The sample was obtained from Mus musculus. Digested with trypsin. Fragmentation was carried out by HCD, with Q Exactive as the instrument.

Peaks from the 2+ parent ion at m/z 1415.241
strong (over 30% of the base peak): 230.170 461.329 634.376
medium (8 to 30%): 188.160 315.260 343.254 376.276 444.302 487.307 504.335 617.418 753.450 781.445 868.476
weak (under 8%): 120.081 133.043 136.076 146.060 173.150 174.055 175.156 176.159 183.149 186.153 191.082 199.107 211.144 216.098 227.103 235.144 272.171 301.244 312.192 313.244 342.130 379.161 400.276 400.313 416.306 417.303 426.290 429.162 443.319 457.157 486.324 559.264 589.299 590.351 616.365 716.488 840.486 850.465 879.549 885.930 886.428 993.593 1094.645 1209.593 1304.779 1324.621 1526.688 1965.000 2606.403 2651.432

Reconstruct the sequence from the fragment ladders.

Precursor m/z 1415.241 at 2+ works out to 2828.467 Da neutral mass.

y ladder, read from the C-terminal end, beginning with water plus a proton (19.018):
y1 376.276: +357.258 = K(+229.16)
y2 504.335: +128.059 = Q
y3 617.418: +113.083 = L/I
y4 716.488: +99.070 = V
y5 879.549: +163.061 = Y
y6 993.593: +114.044 = N
y7 1094.645: +101.052 = T
y9 1304.779: +210.134 = a gap consistent with L/I + P
Delta mass, final y ion to intact peptide (MH+): 1524.70 = a stretch of undetermined residues

We read the b series from the N-terminus, starting from a proton (1.007):
b1 343.254: +342.247 = L/I with the terminal +229.16
b2 444.302: +101.048 = T
b3 634.376: +190.074 = W(+3.99)
b4 781.445: +147.069 = F
b5 868.476: +87.031 = S
b(n) 1209.593: +341.117 = a stretch of undetermined residues
b(n) 1324.621: +115.028 = D

Between the cleavages of b 1324.621 and y 1304.779, by the precursor mass: 201.08 = a gap consistent with N + S

From these steps alone: (tmt)-LTW(kyn)FS[341.117 Da]D[201.08 Da][210.134 Da]TNYVLQK(tmt). L is written for L/I.

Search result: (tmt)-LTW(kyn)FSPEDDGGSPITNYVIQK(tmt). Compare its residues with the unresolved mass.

The gap of 341.117 is PED, calculated 341.122.
The gap of 201.08 is GGS, calculated 201.075.
The gap of 210.134 is PI, calculated 210.137.
The whole peptide comes to 2828.464 Da, against 2828.467 measured.

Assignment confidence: 90%
Fragment matches:
- 120.081: Imm-F
- 136.076: Imm-Y
- 183.149: internal PI-CO
- 199.107: internal PE-CO
- 211.144: internal PI
- 216.098: internal TN
- 227.103: internal PE
- 230.170: tag ion
- 312.192: internal PIT
- 315.260: a1
- 342.130: internal PED
- 343.254: b1
- 376.276: y1
- 379.161: internal TNY
- 416.306: a2
- 426.290: b2-H2O
- 429.162: internal SPED
- 444.302: b2
- 457.157: internal PEDD
- 486.324: y2-H2O
- 487.307: y2-NH3
- 504.335: y2
- 589.299: internal PITNY
- 616.365: b3-H2O
- 617.418: y3
- 634.376: b3
- 716.488: y4
- 753.450: a4
- 781.445: b4
- 840.486: a5
- 850.465: b5-H2O
- 868.476: b5
- 879.549: y5
- 993.593: y6
- 1094.645: y7
- 1209.593: b8
- 1304.779: y9
- 1324.621: b9